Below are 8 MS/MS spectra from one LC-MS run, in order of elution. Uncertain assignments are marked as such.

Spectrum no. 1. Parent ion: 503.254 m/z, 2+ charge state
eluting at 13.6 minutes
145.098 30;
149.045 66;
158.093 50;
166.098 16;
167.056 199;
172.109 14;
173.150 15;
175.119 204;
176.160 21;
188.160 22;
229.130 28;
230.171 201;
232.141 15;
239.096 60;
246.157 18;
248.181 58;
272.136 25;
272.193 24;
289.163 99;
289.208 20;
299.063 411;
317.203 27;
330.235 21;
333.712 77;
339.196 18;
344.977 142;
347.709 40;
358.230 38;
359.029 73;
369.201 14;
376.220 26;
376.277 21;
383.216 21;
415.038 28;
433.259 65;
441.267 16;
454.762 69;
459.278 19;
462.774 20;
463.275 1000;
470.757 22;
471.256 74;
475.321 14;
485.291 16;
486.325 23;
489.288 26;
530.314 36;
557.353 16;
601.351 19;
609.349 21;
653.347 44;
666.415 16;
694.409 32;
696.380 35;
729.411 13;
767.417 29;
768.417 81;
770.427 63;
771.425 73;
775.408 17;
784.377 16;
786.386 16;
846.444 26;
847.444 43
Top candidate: no confident match
Observed mass: 1004.493 Da

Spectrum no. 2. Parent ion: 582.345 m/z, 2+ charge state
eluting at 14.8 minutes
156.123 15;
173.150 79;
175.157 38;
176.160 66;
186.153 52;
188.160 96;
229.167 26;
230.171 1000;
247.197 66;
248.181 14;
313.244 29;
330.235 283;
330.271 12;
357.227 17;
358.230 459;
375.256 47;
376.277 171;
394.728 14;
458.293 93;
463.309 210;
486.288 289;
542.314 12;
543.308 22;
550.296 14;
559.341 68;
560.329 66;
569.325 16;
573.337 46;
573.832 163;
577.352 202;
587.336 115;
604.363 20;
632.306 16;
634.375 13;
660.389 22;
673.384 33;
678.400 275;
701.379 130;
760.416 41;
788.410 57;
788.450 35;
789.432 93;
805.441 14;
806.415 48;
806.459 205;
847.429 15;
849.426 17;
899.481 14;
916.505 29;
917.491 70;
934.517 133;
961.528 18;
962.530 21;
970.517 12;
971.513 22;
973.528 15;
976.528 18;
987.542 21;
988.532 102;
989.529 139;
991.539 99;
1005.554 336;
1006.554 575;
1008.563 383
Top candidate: [TMT6plex]-QQGTGSK[TMT6plex]
Confidence in the match: 30%
Alternatives: other (prob. 70%)
Observed mass: 1162.675 Da
Peak annotations:
| m/z | ion |
|---|---|
| 376.28 | y1 |
| 463.31 | y2 |
| 678.40 | y5 |
| 806.46 | y6 |
| 358.23 | b1 |
| 486.29 | b2 |
| 543.31 | b3 |
| 701.38 | b5 |
| 788.41 | b6 |
| 660.39 | y5-18 |
| 788.45 | y6-18 |
| 789.43 | y6-17 |
| 394.73 | y6-18^2 |
| 330.24 | a1 |
| 458.29 | a2 |
| 673.38 | a5 |
| 760.42 | a6 |
| 573.34 | p-18^2 |
| 573.83 | p-17^2 |
| 230.17 | cleaved tag |

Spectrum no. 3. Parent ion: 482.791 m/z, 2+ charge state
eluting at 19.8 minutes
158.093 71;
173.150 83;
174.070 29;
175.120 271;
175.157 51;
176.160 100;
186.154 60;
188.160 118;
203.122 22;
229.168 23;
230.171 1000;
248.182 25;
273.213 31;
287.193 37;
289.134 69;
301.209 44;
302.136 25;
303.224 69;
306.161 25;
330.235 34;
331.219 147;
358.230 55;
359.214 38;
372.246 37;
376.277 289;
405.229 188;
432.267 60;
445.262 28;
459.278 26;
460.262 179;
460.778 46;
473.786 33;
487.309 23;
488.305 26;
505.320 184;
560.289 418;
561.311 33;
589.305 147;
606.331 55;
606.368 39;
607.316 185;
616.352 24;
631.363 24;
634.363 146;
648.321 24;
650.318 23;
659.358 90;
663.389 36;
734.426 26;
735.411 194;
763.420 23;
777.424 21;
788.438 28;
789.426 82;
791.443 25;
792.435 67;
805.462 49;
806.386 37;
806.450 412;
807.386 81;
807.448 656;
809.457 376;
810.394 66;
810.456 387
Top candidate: no reliable match
Observed mass: 963.567 Da

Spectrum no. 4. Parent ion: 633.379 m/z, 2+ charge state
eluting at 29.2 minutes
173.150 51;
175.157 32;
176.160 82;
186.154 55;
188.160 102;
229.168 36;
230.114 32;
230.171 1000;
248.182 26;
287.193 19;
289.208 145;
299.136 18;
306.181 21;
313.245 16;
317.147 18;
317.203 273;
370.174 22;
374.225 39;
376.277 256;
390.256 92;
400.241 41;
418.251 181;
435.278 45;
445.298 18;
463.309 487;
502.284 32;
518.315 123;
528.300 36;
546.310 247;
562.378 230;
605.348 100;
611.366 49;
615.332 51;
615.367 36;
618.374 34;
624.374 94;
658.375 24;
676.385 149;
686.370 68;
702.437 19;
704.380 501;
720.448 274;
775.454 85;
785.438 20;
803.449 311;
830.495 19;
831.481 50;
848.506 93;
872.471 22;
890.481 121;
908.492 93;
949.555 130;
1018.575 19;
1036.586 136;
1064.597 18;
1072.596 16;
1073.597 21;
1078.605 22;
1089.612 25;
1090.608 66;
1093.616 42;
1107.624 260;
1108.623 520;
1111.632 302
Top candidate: [TMT6plex]-STQGRMK[TMT6plex]
Confidence in the match: 35%
Alternatives: other (prob. 65%)
Observed mass: 1264.743 Da
Peak annotations:
| m/z | ion |
|---|---|
| 376.28 | y1 |
| 720.45 | y4 |
| 848.51 | y5 |
| 949.56 | y6 |
| 317.20 | b1 |
| 418.25 | b2 |
| 546.31 | b3 |
| 890.48 | b6 |
| 702.44 | y4-18 |
| 831.48 | y5-17 |
| 400.24 | b2-18 |
| 528.30 | b3-18 |
| 872.47 | b6-18 |
| 289.21 | a1 |
| 390.26 | a2 |
| 518.32 | a3 |
| 624.37 | p-18^2 |
| 230.17 | cleaved tag |

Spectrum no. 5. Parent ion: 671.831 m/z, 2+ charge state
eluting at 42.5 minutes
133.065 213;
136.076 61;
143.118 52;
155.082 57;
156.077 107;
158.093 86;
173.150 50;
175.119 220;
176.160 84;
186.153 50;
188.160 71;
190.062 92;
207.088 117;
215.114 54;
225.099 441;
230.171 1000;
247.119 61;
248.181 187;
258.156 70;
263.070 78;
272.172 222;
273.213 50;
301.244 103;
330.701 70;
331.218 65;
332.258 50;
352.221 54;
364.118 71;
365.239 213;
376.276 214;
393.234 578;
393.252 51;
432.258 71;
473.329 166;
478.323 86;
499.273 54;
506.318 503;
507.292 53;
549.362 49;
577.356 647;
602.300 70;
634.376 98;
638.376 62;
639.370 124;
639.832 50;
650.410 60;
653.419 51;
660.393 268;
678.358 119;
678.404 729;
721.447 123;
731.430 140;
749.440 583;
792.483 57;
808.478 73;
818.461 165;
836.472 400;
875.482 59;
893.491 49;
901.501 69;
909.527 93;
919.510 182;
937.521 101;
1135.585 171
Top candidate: none found
Observed mass: 1341.647 Da

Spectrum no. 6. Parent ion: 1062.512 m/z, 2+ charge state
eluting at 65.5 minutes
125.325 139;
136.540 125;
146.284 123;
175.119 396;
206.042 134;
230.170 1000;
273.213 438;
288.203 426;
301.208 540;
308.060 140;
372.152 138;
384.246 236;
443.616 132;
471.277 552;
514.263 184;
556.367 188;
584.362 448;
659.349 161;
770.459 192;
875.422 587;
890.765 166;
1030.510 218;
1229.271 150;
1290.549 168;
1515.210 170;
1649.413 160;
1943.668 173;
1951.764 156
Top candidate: [TMT6plex]-AM[Oxidation]SLVSNEGDSEQNEIR
Confidence in the match: 90%
Chemical formula: C82[13C]4H143N24[15N]O35S
Explained intensity: 74%
Observed mass: 2123.009 Da
Peak annotations:
| m/z | ion |
|---|---|
| 175.12 | y1 |
| 288.20 | y2 |
| 659.35 | y5 |
| 875.42 | y7 |
| 1290.55 | y11 |
| 301.21 | b1 |
| 514.26 | y4-17 |
| 384.25 | b2-64 |
| 471.28 | b3-64 |
| 584.36 | b4-64 |
| 770.46 | b6-64 |
| 273.21 | a1 |
| 1030.51 | p-64^2 |
| 372.15 | internal EQN |
| 230.17 | cleaved tag |

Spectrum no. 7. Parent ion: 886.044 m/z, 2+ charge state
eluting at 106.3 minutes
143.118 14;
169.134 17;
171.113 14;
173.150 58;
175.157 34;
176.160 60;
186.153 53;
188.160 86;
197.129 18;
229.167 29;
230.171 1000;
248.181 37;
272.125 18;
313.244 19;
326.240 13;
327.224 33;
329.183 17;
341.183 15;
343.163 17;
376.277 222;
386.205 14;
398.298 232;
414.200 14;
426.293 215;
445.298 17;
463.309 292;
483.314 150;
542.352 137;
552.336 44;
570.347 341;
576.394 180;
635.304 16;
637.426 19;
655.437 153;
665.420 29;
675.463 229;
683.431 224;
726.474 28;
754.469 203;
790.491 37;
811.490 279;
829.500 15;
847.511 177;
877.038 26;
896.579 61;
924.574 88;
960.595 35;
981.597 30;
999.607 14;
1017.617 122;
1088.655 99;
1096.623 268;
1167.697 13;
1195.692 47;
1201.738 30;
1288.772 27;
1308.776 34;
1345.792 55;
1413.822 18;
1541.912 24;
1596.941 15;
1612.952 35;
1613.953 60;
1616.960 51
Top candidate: [TMT6plex]-PVGSLAGIGDVLSK[TMT6plex]
Confidence in the match: 90%
Chemical formula: C74[13C]8H141N17[15N]2O23
Explained intensity: 88%
Observed mass: 1770.073 Da
Peak annotations:
| m/z | ion |
|---|---|
| 376.28 | y1 |
| 463.31 | y2 |
| 576.39 | y3 |
| 675.46 | y4 |
| 790.49 | y5 |
| 847.51 | y6 |
| 960.60 | y7 |
| 1017.62 | y8 |
| 1088.66 | y9 |
| 1201.74 | y10 |
| 1288.77 | y11 |
| 1345.79 | y12 |
| 327.22 | b1 |
| 426.29 | b2 |
| 483.31 | b3 |
| 570.35 | b4 |
| 683.43 | b5 |
| 754.47 | b6 |
| 811.49 | b7 |
| 924.57 | b8 |
| 981.60 | b9 |
| 1096.62 | b10 |
| 1195.69 | b11 |
| 1308.78 | b12 |
| 445.30 | y2-18 |
| 829.50 | y6-18 |
| 999.61 | y8-18 |
| 552.34 | b4-18 |
| 665.42 | b5-18 |
| 398.30 | a2 |
| 542.35 | a4 |
| 655.44 | a5 |
| 726.47 | a6 |
| 896.58 | a8 |
| 1167.70 | a11 |
| 877.04 | p-18^2 |
| 143.12 | internal GI-28 |
| 171.11 | internal GI |
| 272.13 | internal GDV |
| 329.18 | internal GSLA |
| 343.16 | internal GIGD |
| 230.17 | cleaved tag |

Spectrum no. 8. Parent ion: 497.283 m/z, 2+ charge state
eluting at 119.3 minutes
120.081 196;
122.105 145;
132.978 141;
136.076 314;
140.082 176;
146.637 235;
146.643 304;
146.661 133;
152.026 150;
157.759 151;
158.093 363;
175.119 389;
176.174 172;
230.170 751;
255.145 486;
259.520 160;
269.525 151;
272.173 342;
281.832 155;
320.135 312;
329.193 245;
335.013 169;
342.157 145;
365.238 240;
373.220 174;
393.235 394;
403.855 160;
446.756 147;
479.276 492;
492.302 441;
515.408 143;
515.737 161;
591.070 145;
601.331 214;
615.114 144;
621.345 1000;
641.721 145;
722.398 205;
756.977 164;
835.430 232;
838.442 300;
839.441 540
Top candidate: [Acetyl]-QPQRLGPR
Confidence in the match: 30%
Alternatives: other (prob. 70%)
Observed mass: 992.551 Da
Peak annotations:
| m/z | ion |
|---|---|
| 175.12 | y1 |
| 272.17 | y2 |
| 329.19 | y3 |
| 722.40 | b6 |
| 158.09 | y1-17 |
| 255.15 | y2-17 |

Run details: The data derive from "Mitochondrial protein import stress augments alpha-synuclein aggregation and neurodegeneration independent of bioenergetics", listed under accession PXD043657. The sample was obtained from Mus musculus. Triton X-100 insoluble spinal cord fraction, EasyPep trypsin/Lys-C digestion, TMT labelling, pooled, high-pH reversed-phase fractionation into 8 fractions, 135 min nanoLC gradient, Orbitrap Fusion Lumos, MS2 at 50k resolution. The sample: material: spinal cord, Triton X-100 insoluble fraction; extract: 0.5% Triton X-100 insoluble fraction. The digestion used trypsin. Instrument of acquisition: Orbitrap Fusion Lumos.